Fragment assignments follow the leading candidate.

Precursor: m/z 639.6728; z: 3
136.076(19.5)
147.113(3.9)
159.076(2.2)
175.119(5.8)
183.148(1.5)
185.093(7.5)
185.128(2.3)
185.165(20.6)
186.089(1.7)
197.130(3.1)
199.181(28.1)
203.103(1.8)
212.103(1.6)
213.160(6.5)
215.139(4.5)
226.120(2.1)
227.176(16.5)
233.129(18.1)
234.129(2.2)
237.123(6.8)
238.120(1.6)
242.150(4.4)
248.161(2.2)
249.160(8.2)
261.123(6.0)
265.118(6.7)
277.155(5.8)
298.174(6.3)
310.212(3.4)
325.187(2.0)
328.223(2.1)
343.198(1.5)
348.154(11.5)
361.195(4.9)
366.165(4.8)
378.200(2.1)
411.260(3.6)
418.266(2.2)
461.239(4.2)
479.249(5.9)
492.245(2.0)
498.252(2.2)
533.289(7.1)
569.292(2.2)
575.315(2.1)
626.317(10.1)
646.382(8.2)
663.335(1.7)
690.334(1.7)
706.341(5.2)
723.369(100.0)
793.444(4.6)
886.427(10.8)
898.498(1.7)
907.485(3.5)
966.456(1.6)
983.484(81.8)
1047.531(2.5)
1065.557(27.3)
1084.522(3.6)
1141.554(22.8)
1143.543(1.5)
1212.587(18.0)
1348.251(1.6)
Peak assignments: 175.119 is y1, 361.195 is y2, 498.252 is y3, 569.292 is y4, 626.317 is y5, 723.369 is y6, 886.427 is y7, 983.484 is y8, 492.245 is y8(2+), 1084.522 is y9, 1141.554 is y10, 1212.587 is y11, 663.335 is y12(2+), 227.176 is b2, 328.223 is b3, 706.341 is y6-17, 966.456 is y8-17, 310.212 is b3-18, 411.260 is b4-18, 199.181 is a2, 159.076 is int GT, 185.093 is int TT-18, 185.128 is int LA, 197.130 is int LT-18, 203.103 is int TT, 215.139 is int LT, 226.120 is int PGA, 233.129 is int PY-28, 237.123 is int TY-28, 242.150 is int LAG, 249.160 is int YL-28, 261.123 is int PY, 265.118 is int TY, 277.155 is int YL, 343.198 is int LAGT, 348.154 is int TTY-18, 366.165 is int TTY, 378.200 is int TYL, 479.249 is int LTTY, 136.076 is imm Y
Interpretation: ILTTYLAGTPYPGAHWR (confidence 99%)
Modified residues: none
Formula: C91H133N23O23
Calculated mass: 1915.9945 Da
Mass error: +1.1 ppm
Cleavages seen: 14 of 16
Stretches of unproven order: T4-Y5

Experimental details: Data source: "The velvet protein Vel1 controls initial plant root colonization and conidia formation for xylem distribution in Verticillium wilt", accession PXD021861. The biological source of the sample is Verticillium dahliae JR2. The study characterises the four velvet proteins of the plant-pathogenic fungus Verticillium dahliae (Vel1, Vel2, Vel3, Vos1) in development, secondary metabolism and tomato infection. For the proteomics part, GFP-tagged velvet proteins were affinity-purified from vegetative mycelium with GFP-Trap beads and compared with free GFP and wild-type controls to find interaction partners. Sample conditions: strain: JR2; material: mycelium; medium: potato dextrose medium; time: 72 h growth; extract: GFP-Trap affinity pull-down. Digestion of the proteins employed trypsin. The instrument in this experiment was Q Exactive HF. Processing: isotope clusters collapsed and converted to charge 1; other peaks left as measured.